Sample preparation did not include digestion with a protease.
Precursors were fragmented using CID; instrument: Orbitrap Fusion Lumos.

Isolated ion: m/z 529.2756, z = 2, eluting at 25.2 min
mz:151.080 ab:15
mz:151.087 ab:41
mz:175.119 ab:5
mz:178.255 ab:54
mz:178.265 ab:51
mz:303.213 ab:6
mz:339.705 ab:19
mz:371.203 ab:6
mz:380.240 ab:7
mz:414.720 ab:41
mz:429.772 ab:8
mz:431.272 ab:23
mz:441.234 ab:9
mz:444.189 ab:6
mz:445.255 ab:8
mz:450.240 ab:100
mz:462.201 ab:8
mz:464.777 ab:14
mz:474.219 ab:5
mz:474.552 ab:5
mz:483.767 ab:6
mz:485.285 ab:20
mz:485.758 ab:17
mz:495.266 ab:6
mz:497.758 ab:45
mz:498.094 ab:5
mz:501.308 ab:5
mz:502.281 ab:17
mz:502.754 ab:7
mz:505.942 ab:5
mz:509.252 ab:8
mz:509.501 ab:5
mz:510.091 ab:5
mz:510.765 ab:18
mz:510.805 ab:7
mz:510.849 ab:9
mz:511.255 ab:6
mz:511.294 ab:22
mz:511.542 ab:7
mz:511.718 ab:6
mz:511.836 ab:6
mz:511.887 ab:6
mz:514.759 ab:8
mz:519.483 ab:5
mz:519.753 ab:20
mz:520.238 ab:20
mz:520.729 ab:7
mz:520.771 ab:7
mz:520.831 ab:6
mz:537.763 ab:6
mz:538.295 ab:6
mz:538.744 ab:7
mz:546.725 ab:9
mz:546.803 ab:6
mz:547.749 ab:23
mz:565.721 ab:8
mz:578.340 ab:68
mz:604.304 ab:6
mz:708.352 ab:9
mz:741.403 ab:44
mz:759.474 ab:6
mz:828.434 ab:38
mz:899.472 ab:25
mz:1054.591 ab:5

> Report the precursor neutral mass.
1056.537 Da; that is (m/z − 1.00728) times 2.

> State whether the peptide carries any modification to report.
No, nothing to report.

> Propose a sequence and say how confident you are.
SAASYFQKR, probability 99%

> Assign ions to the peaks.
{"y1": 175.12, "y2": 303.21, "y5++": 371.20, "y6++": 414.72, "y3": 431.27, "y7-H2O++": 441.23, "y7++": 450.24, "b5-H2O": 462.20, "y8++": 485.76, "y4": 578.34, "y5": 741.40, "y6": 828.43, "y7": 899.47}